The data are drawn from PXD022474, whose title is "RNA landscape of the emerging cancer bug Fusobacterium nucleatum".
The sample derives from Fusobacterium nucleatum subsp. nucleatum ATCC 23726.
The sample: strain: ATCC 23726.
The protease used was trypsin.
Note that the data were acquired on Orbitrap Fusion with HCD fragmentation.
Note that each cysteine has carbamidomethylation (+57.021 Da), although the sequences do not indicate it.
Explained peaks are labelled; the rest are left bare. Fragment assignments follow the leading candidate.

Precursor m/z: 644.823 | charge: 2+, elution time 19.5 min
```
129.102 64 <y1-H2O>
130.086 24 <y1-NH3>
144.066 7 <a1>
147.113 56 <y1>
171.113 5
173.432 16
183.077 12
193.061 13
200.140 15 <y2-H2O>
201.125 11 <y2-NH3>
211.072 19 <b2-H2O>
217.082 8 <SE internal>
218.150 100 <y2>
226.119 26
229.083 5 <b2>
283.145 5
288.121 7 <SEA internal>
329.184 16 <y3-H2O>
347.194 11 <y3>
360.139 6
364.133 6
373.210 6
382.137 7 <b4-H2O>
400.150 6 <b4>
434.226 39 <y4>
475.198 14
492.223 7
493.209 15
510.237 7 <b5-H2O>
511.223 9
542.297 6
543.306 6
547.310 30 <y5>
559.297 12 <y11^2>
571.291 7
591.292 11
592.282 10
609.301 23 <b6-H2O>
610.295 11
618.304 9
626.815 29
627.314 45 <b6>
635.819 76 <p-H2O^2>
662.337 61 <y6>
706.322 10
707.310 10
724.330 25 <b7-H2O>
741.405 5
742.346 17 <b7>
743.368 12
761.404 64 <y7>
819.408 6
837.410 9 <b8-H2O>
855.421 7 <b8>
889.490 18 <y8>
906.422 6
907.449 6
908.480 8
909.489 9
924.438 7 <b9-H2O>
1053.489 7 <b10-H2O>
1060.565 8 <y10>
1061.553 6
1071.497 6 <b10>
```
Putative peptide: (+42.01)-EGGNKVDISEAK (likely, 80%); something unlisted (unlikely, 20%)
Precursor neutral mass: 1287.631 Da